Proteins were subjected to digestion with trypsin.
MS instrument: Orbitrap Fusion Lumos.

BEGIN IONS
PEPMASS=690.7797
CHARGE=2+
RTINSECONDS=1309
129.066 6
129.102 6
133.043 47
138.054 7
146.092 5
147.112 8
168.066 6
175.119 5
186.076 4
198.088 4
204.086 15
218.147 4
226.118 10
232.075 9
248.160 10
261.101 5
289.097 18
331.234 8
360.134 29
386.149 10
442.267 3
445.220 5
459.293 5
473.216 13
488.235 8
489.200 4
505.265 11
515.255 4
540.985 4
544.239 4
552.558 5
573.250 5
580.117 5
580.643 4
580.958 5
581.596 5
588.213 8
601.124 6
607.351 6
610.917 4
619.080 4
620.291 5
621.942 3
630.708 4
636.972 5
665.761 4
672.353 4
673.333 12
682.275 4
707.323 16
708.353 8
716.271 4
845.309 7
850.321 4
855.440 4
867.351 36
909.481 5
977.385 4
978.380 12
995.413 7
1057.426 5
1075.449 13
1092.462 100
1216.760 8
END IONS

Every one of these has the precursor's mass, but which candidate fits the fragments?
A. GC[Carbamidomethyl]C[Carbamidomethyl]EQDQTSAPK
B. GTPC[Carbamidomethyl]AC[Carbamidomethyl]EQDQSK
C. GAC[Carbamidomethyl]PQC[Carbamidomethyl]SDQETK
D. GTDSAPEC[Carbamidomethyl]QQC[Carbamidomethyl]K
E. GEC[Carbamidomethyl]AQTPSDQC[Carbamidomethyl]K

Candidate C. Looking at matched b and y ions, we get 1 for A, 1 for B, 11 for C, 1 for D and 1 for E.

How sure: 0.99
Annotation:
147.112 y(1)
248.160 y(2)
505.265 y(4)
620.291 y(5)
707.323 y(6)
867.351 y(7)
995.413 y(8)
1092.462 y(9)
129.066 b(2)
289.097 b(3)
386.149 b(4)
129.102 y(1)-18
488.235 y(4)-17
850.321 y(7)-17
977.385 y(8)-18
978.380 y(8)-17
489.200 y(8)-18(2+)
1075.449 y(9)-17
261.101 a(3)
682.275 p-17(2+)
226.118 int PQ
232.075 int AC[Carbamidomethyl]
716.271 int PQC[Carbamidomethyl]SDQ
133.043 Imm-C(cam)